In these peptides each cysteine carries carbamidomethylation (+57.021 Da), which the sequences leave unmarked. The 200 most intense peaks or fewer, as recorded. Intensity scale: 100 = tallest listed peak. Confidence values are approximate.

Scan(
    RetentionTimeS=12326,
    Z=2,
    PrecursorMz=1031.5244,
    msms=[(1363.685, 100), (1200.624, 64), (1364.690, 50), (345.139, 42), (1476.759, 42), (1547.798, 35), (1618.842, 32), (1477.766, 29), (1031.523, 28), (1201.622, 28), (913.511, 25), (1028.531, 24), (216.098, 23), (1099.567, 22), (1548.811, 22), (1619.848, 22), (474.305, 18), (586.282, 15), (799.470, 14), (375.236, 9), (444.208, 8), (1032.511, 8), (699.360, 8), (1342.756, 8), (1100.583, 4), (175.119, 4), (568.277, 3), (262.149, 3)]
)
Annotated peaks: 175.119 = y1, 262.149 = y2, 375.236 = y3, 474.305 = y4, 799.470 = y7, 913.511 = y8, 1028.531 = y9, 1099.567 = y10, 1200.624 = y11, 1363.685 = y12, 1476.759 = y13, 1547.798 = y14, 1618.842 = y15, 216.098 = b2, 345.139 = b3, 444.208 = b4, 586.282 = b6, 699.360 = b7, 568.277 = b6-18, 1031.523 = parent^2, 1201.622 = y11 M+1, 1364.690 = y12 M+1, 1477.766 = y13 M+1, 1548.811 = y14 M+1, 1619.848 = y15 M+1
Possible sequences:
1. SQEVAALYTADNPLDVLSR - 99%
Modified residues: none; Molecular formula: C89H144N24O32; Theoretical neutral mass: 2061.0378 Da; Share of listed intensity explained: 97%; Protein: Protease involved in Microcin B17 maturation and in sensitivity to the DNA gyrase inhibitor LetD (tldD, Q88PB0); Residues: 115-133; Neutral mass: 2061.034 Da

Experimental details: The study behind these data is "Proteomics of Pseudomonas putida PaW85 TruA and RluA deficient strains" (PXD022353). The sample was taken from Pseudomonas putida KT2440. Sample conditions: strain: PaW85 (KT2440 isogenic); material: whole cells; genotype: truA deletion; medium: M9 glucose + casamino acids; time: mid-log phase. Digest: trypsin. The instrument used was LTQ Orbitrap XL.